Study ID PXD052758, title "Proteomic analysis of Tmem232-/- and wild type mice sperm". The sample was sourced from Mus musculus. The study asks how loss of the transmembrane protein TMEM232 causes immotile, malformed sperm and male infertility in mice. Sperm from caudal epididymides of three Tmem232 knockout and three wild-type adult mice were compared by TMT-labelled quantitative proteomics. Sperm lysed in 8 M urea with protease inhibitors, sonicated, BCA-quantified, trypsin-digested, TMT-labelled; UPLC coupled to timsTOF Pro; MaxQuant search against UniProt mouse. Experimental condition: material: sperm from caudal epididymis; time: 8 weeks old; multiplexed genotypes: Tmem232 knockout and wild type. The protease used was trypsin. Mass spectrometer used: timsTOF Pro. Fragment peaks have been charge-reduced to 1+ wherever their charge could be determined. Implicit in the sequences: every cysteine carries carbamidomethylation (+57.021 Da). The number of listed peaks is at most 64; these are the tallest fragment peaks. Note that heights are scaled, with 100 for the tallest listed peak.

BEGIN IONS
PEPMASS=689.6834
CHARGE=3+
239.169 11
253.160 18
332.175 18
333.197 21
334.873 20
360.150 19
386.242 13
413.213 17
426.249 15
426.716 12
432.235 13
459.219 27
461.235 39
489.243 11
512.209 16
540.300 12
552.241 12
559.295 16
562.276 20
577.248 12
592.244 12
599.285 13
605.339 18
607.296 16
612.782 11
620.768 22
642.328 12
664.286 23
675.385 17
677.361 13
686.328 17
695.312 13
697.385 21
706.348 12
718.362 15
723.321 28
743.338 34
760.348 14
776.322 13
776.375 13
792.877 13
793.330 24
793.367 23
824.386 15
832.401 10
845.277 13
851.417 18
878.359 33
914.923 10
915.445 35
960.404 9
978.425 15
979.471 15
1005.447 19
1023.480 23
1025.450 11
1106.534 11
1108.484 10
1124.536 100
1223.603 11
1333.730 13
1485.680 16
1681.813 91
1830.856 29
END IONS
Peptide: [+26.0157]-IVFPVDFVTGDKFDENAK
Assignment confidence: 85%
Modifications: an acetaldehyde adduct on the N-terminus
Calculated monoisotopic mass: 2066.0361 Da
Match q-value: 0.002
Neutral mass: 2066.028 Da
Marked peaks: 1124.536 (y10); 1681.813 (y15); 461.235 (y4); 743.338 (y13²⁺); 723.321 (y6); 459.219 (int FPVD); 1023.480 (y9); 697.385 (b6); 1005.447 (y9-H2O); 851.417 (y7); 1485.680 (y13); 386.242 (b3); 792.877 (y14²⁺); 1223.603 (y11); 832.401 (y15-H2O²⁺); 914.923 (y16²⁺)